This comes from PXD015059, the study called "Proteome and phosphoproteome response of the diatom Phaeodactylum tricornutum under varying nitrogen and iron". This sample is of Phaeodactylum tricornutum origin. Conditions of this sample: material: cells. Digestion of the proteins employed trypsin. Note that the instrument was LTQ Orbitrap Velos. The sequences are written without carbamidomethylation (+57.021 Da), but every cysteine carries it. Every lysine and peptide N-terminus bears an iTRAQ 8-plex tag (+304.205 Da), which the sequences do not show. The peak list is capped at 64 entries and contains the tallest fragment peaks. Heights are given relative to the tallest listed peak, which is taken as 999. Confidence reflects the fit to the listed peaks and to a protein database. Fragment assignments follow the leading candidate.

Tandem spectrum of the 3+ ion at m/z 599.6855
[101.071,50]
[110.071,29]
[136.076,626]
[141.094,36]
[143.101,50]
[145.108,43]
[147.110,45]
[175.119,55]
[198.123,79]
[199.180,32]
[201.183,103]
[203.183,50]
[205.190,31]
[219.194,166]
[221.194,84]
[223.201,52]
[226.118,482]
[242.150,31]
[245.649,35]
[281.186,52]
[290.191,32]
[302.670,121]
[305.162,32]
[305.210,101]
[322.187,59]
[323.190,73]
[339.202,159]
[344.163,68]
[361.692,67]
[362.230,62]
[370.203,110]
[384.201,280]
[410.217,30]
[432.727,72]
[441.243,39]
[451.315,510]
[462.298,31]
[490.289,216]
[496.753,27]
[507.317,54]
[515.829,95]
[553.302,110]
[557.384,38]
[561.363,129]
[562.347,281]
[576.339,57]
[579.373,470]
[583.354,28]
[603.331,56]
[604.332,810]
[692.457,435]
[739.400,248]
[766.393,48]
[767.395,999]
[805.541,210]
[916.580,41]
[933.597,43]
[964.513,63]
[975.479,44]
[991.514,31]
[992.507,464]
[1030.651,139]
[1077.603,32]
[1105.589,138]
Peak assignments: 451.315 (y1) | 579.373 (y2) | 290.191 (y2++) | 692.457 (y3) | 805.541 (y4) | 933.597 (y5) | 1030.651 (y6) | 515.829 (y6++) | 362.230 (b1) | 490.289 (b2) | 604.332 (b3) | 767.395 (b4) | 992.507 (b6) | 1105.589 (b7) | 561.363 (y2-H2O) | 562.347 (y2-NH3) | 916.580 (y5-NH3) | 507.317 (y6-NH3++) | 975.479 (b6-NH3) | 462.298 (a2) | 576.339 (a3) | 739.400 (a4) | 964.513 (a6) | 198.123 (int(PQ-CO)) | 226.118 (int(PQ)) | 242.150 (int(QL)) | 339.202 (int(PQL)) | 101.071 (Q immonium) | 136.076 (Y immonium) | 305.210 (intact tag)
Likeliest peptide: GQNYPQLLQK
Probability correct: 99%
Chemical formula: C67[13C]14H133N21[15N]2O22
Calculated monoisotopic mass: 1796.0406 Da
Error: -3.3 ppm
Protein: Uncharacterized protein (PTTT1_LOCUS41998, A0A8J9SC95)
Residues: 75-84
Taxon: Phaeodactylum tricornutum
Neutral mass: 1796.035 Da
Stretches of unproven order: none